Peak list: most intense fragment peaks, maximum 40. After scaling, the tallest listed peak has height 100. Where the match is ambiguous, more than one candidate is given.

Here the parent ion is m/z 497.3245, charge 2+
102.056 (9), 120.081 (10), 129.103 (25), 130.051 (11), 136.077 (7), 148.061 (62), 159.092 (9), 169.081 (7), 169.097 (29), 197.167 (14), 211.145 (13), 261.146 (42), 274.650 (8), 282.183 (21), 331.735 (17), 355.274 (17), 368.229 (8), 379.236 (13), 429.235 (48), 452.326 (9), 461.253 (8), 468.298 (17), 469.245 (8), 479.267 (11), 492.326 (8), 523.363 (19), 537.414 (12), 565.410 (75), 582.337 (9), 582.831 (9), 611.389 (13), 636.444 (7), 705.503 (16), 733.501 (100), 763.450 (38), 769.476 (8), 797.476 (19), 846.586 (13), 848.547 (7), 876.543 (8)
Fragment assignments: 148.06 [y1], 261.15 [y2], 429.24 [y4], 355.27 [b3], 452.33 [b4], 565.41 [b5], 331.74 [b6^2], 733.50 [b7], 846.59 [b8], 130.05 [y1-H2O], 537.41 [a5], 705.50 [a7], 169.10 [internal PA], 211.15 [internal LP], 282.18 [internal IPA], 379.24 [internal PIPA], 102.06 [immonium E]
Proposed sequence: KILPIPAIE, 0.99
Modified residues: none; Calculated monoisotopic mass: 992.6270 Da; Matched intensity: 65%; Bond coverage: 6 of 8; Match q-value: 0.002; Specificity: one end was not made by the enzyme

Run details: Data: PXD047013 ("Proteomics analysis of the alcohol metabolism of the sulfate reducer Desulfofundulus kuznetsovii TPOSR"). Sample from Desulfofundulus sp. TPOSR. Recorded for this sample: strain: TPOSR (DSM 110707); genome: GCF_011393055.1; material: cells; treatment: methanol (20 mM) as electron donor; time: mid-exponential phase. The proteins were cleaved with trypsin. Instrument = Orbitrap Exploris 480; fragmentation = HCD.